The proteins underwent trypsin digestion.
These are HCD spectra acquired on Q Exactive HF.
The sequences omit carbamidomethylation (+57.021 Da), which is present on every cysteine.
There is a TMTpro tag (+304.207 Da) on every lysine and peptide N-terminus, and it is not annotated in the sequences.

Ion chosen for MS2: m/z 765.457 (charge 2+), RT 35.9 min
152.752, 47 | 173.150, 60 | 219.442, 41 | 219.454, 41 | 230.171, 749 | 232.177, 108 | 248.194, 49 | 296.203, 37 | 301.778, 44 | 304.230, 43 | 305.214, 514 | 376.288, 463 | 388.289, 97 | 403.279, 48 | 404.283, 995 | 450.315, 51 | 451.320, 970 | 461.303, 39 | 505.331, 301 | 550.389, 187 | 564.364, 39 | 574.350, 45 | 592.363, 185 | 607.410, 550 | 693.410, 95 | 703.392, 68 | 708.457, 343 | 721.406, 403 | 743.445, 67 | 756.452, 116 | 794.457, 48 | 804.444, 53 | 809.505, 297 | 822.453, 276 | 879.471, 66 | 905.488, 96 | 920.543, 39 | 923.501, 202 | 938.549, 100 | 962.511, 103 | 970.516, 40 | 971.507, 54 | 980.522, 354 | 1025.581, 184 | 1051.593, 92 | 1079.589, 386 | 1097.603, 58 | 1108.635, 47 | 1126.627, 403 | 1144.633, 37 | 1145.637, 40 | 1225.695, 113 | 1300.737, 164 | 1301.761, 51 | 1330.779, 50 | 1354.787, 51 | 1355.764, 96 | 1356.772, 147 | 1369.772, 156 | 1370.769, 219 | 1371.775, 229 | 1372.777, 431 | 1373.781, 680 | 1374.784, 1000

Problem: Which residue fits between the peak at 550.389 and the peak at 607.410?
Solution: They sit 57.021 apart, and that matches glycine (G) (residue mass 57.021).

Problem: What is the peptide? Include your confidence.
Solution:
1. VTSETTGVK, 0.99

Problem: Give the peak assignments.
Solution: y(1) at 451.320 | y(2) at 550.389 | y(3) at 607.410 | y(4) at 708.457 | y(5) at 809.505 | y(6) at 938.549 | y(7) at 1025.581 | y(8) at 1126.627 | b(1) at 404.283 | b(2) at 505.331 | b(3) at 592.363 | b(4) at 721.406 | b(5) at 822.453 | b(6) at 923.501 | b(7) at 980.522 | b(8) at 1079.589 | y(6)-18 at 920.543 | b(3)-18 at 574.350 | b(4)-18 at 703.392 | b(5)-18 at 804.444 | b(6)-18 at 905.488 | b(7)-18 at 962.511 | a(1) at 376.288 | a(3) at 564.364 | a(4) at 693.410 | a(5) at 794.457 | a(8) at 1051.593 | precursor-18^2 at 756.452 | tag ion at 305.214

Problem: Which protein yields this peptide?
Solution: Subtilisin-like protease SBT1.7 (SBT1.7, O65351), residues 692 to 700 (not unique: other genes encoding it, 4).

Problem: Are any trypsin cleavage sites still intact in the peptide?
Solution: No.

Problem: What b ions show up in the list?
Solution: b1, b2, b3, b4, b5, b6, b7 and b8.

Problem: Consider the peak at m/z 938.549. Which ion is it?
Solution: m/z 938.549 = y(6); the last 6 residues (ETTGVK), charge 1+.